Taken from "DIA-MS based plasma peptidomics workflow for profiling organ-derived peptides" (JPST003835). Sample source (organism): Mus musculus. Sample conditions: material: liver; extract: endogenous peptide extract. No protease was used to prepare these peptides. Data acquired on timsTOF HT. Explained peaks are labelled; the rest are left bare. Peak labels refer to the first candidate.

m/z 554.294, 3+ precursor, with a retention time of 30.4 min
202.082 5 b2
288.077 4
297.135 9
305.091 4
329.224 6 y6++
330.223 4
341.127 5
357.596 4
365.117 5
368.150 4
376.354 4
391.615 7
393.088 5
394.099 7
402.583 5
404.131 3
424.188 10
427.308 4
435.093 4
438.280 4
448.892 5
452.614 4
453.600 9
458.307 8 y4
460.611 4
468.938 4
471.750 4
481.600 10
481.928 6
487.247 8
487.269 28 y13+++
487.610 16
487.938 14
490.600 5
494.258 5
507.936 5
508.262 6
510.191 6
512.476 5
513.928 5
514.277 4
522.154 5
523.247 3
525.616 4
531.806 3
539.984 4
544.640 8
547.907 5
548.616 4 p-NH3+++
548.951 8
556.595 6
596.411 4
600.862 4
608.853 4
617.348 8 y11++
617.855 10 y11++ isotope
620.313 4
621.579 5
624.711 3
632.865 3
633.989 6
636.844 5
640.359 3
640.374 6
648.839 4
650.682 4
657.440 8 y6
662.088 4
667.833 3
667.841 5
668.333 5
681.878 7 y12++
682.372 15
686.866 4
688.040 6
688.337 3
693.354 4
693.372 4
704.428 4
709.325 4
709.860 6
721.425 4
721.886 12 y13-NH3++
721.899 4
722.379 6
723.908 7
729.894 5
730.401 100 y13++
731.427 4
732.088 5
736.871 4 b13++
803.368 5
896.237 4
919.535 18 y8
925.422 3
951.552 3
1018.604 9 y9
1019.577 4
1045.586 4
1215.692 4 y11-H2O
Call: SNPENTVFDAKRLIG
Certainty: 0.99
Chemical formula: C72H117N21O24
Calculated mass: 1659.8580 Da
Bonds covered: 8 of 14
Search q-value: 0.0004
From protein: Endoplasmic reticulum chaperone BiP (Hspa5, P20029)
Organism: Mus musculus
Measured neutral mass: 1659.860 Da